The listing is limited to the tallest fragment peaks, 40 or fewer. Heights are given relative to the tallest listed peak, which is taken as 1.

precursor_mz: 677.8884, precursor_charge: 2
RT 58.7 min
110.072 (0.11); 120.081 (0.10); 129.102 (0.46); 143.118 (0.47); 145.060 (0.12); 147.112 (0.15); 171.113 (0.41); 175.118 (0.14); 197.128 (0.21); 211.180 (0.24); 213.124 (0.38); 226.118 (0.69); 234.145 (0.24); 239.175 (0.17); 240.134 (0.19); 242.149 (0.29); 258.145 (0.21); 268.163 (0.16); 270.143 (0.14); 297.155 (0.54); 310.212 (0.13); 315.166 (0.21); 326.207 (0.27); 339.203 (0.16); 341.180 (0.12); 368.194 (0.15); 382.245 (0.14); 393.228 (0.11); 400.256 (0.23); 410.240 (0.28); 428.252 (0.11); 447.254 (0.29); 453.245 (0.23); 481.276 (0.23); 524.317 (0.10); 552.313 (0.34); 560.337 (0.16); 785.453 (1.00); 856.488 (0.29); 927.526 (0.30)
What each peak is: 785.453 y_7, 226.118 internal PQ, 297.155 b_4-H2O, 143.118 internal GI-CO, 129.102 y_1-H2O, 171.113 internal GI, 552.313 b_7-H2O, 927.526 y_9, 447.254 y_4, 242.149 internal QI, 856.488 y_8, 410.240 b_5-H2O, 234.145 y_2, 400.256 a_5, 453.245 internal PQIN, 481.276 b_6-H2O, 258.145 b_3, 315.166 b_4, 240.134 b_3-H2O, 339.203 internal PQI, 560.337 y_5, 368.194 internal AAPQ, 147.112 y_1, 145.060 b_2, 393.228 y_7(2+), 428.252 b_5
Likeliest peptide: SGIGLAAPQINVSK [99%]
PTMs: none
Elemental formula: C59H103N17O19
Monoisotopic mass: 1353.7616 Da
Precursor error: +0.5 ppm
Matched intensity: 76%
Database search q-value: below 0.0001
From protein: Peptide deformylase (def, A0A0B6A8E8)
Position in protein: 57-70
Species: Priestia megaterium
Order taken from the database: S1-G2, P8-Q9, N11-V12

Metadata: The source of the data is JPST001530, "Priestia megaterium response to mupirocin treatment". This one is from Priestia megaterium NBRC 15308 = ATCC 14581. Conditions of this sample: strain: NBRC 15308 (ATCC 14581). Digestion of the proteins employed trypsin. Data were collected on Q Exactive.